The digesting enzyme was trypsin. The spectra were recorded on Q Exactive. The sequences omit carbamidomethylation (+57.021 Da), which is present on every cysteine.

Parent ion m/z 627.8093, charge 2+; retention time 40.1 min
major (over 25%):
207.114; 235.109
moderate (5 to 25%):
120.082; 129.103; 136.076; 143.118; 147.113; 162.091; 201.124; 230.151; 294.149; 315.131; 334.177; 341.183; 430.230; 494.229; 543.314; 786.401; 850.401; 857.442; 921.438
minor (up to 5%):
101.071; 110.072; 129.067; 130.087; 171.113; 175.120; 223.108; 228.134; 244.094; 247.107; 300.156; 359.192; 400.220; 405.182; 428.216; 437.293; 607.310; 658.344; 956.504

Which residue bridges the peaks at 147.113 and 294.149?
Spacing 147.036 -> methionine (M) with oxidation, residue mass 147.035.

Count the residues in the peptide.
Length: 12 residues.

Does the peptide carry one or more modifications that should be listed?
Yes - oxidation on M11.

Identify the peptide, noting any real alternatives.
SFVAGADIAEM(+15.99)K
Certainty: confident
Other contenders: none

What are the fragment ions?
101.071 = AG-CO internal; 120.082 = F immonium; 129.067 = AG internal; 129.103 = y1-H2O; 130.087 = y1-NH3; 143.118 = VA-CO internal; 147.113 = y1; 171.113 = VA internal; 207.114 = a2; 228.134 = VAG internal; 230.151 = y2-CH4SO; 235.109 = b2; 244.094 = GAD internal; 294.149 = y2; 300.156 = ADI internal; 315.131 = AGAD internal; 334.177 = b3; 359.192 = y3-CH4SO; 405.182 = y3-H2O; 430.230 = y4-CH4SO; 494.229 = y4; 543.314 = y5-CH4SO; 607.310 = y5; 658.344 = y6-CH4SO; 786.401 = y8-CH4SO; 850.401 = y8; 857.442 = y9-CH4SO; 921.438 = y9; 956.504 = y10-CH4SO

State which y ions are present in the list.
y1, y2, y4, y5, y8 and y9.

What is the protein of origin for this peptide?
3-hydroxybutyryl-CoA dehydratase (crt, A0A0B7GTK2, Treponema phagedenis), residues 59 to 70; number of other genes with the same peptide: 1.